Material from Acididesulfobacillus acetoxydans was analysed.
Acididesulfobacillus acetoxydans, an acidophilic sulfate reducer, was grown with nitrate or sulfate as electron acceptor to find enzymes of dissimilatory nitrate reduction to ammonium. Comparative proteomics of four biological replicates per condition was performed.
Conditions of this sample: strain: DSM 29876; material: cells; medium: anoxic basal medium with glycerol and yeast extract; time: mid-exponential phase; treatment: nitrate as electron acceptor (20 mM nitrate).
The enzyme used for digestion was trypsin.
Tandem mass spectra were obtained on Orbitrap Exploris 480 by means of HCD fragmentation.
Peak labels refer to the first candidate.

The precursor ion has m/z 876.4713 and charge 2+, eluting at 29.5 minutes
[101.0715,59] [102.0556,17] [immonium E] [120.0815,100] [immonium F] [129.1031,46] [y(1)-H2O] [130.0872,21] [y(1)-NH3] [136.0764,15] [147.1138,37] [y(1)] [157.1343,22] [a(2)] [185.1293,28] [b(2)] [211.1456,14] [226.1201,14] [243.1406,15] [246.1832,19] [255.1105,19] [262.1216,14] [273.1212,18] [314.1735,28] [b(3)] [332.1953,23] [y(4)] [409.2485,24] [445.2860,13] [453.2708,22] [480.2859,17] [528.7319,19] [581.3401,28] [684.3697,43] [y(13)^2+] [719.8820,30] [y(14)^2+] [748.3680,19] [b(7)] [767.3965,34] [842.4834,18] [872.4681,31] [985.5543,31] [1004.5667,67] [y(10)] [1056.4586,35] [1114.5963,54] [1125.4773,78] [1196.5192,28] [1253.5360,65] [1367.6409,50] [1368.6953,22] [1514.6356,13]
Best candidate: ALEAPEHPFMAIIGGAK (highly likely, 90%)
Chemical formula: C80H126N20O22S | Calculated monoisotopic mass: 1750.9076 Da | Precursor error: +11.6 ppm | Intensity explained: 39% | Backbone bonds with an ion: 6 of 16 | From protein: Phosphoglycerate kinase (pgk, A0A8S0WDY2) | Protein positions: 182-198 | Organism: Acididesulfobacillus acetoxydans | Neutral mass: 1750.928 Da | Order not fixed by the main ion series: A1-L2, P5-H7, P8-I13, G14-A16